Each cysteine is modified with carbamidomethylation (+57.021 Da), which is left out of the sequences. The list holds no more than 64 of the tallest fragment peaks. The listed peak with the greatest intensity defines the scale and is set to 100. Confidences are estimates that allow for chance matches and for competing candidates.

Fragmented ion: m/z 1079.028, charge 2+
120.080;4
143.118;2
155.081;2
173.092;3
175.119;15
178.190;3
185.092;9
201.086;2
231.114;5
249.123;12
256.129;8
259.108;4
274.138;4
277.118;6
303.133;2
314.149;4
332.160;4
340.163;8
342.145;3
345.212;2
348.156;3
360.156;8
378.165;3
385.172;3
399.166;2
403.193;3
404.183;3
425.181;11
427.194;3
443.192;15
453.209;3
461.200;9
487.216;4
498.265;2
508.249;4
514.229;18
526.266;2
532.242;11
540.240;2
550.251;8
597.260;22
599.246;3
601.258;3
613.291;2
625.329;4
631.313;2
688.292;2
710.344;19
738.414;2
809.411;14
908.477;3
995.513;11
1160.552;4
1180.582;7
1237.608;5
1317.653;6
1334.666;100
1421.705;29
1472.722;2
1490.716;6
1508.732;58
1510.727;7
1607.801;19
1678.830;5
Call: EFTTAVSSPGGQSVVLGSYDR - firm
Modifications: none; Molecular formula: C93H145N25O34; Share of listed intensity explained: 77%; Cleavages seen: 17 of 20
Identified fragments: immonium F = 120.080 | int PG = 155.081 | int TA = 173.092 | y1 = 175.119 | int SP = 185.092 | a2 = 249.123 | int TTA-H2O = 256.129 | b2-H2O = 259.108 | int TTA = 274.138 | b2 = 277.118 | int PGGQ = 340.163 | b3-H2O = 360.156 | b3 = 378.165 | int PGGQS = 427.194 | y3 = 453.209 | b4-H2O = 461.200 | b5-H2O = 532.242 | y4 = 540.240 | b5 = 550.251 | y5 = 597.260 | b6-H2O = 631.313 | y6 = 710.344 | y7 = 809.411 | y8 = 908.477 | y9 = 995.513 | y11 = 1180.582 | y12 = 1237.608 | y13-NH3 = 1317.653 | y13 = 1334.666 | y14 = 1421.705 | y15-H2O = 1490.716 | y15 = 1508.732 | y16 = 1607.801 | y17 = 1678.830

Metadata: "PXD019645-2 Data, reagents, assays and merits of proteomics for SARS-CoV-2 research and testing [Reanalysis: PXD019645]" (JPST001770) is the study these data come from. Proteolysis was carried out with trypsin. Source instrument: Orbitrap Fusion Lumos.